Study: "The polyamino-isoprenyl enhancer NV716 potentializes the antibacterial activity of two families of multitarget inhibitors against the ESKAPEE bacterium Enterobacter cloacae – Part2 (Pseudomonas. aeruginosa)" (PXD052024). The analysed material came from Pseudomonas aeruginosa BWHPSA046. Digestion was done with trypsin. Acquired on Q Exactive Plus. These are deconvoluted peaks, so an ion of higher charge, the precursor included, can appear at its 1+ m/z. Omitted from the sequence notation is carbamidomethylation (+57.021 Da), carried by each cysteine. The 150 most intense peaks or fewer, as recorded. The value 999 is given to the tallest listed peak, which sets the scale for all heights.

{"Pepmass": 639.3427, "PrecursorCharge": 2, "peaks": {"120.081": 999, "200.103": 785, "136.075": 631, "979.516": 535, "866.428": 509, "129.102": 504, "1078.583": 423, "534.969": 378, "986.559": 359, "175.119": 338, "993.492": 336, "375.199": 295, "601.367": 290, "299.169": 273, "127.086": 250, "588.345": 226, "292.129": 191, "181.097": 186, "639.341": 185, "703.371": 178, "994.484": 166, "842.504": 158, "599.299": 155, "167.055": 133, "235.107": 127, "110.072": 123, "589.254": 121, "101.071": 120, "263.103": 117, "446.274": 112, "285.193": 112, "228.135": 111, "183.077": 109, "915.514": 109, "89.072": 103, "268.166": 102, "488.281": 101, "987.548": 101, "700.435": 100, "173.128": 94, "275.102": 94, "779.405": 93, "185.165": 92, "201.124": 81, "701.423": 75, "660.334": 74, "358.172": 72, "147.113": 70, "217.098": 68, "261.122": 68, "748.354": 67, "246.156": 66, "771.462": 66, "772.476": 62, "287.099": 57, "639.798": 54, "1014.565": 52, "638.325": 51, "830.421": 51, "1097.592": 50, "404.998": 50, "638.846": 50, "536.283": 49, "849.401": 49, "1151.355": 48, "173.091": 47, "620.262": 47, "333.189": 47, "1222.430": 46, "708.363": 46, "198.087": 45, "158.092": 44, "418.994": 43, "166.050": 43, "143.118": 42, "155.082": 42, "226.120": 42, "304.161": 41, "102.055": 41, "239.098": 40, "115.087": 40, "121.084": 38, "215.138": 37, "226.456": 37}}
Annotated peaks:
  101.071 Q immonium
  136.075 Y immonium
  158.092 y1-NH3
  175.119 y1
  183.077 b2-NH3
  200.103 b2
  299.169 b3
  333.189 y3
  446.274 y4
  588.345 y6
  639.341 precursor 2+
  703.371 y7
  849.401 y8-NH3
  866.428 y8
  979.516 y9
  1078.583 y10
Sequence: AQVLYDAALASR
Confidence: good
Mods: none; Formula: C56H92N16O18; Monoisotopic mass: 1276.6776 Da; Explained intensity: 36%; Backbone bonds with an ion: 8 of 11; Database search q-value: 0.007; Neutral mass: 1276.671 Da; Order not fixed by the main ion series: A1-Q2, A10-S11